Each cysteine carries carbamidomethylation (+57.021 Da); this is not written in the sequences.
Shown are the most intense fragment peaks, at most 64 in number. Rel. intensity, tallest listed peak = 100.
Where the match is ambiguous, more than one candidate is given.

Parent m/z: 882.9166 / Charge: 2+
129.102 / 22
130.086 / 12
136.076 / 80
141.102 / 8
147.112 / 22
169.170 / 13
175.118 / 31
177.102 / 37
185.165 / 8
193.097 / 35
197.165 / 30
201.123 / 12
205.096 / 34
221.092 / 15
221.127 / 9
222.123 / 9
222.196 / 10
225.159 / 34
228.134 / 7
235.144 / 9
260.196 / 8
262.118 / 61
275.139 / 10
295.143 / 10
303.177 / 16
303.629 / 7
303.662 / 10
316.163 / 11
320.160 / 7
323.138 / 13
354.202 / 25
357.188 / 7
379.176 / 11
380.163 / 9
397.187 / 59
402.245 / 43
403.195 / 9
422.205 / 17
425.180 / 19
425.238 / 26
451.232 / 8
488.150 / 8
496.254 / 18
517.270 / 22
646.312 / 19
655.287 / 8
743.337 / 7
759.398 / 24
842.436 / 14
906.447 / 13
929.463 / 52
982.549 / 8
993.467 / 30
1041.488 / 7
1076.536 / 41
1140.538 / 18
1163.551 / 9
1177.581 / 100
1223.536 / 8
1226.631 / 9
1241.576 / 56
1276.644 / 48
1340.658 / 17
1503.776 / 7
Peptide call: GFGYVTFSM[Oxidation]LEDVQR 99%
Modifications: oxidation on M9 | Chemical formula: C79H117N19O25S | Calculated monoisotopic mass: 1763.8189 Da | Precursor mass error: -0.1 ppm | Matched intensity: 61% | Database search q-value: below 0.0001 | From protein: RNA-binding protein 28 (RBM28, Q9NW13) | Residues whose order the peaks leave open: G1-F2, S8-M9
Explained peaks: {"1177.581": "y10-CH4SO", "136.076": "imm(Y)", "262.118": "b3", "397.187": "a4", "1241.576": "y10", "929.463": "y8-CH4SO", "1276.644": "y11-CH4SO", "402.245": "y3", "1076.536": "y9-CH4SO", "177.102": "a2", "205.096": "b2", "175.118": "y1", "993.467": "y8", "759.398": "y6", "517.270": "y4", "425.180": "b4", "646.312": "y5", "1140.538": "y9", "1340.658": "y11", "303.177": "y2", "842.436": "y7-CH4SO", "320.160": "GYV internal"}

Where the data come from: Species listed for the study: Caenorhabditis elegans and Homo sapiens. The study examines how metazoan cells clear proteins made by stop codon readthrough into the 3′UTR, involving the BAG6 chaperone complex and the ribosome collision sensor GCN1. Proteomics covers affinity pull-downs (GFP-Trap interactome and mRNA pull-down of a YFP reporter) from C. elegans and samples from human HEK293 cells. Proteolysis: trypsin. Precursors were fragmented using HCD; instrument: Q Exactive HF.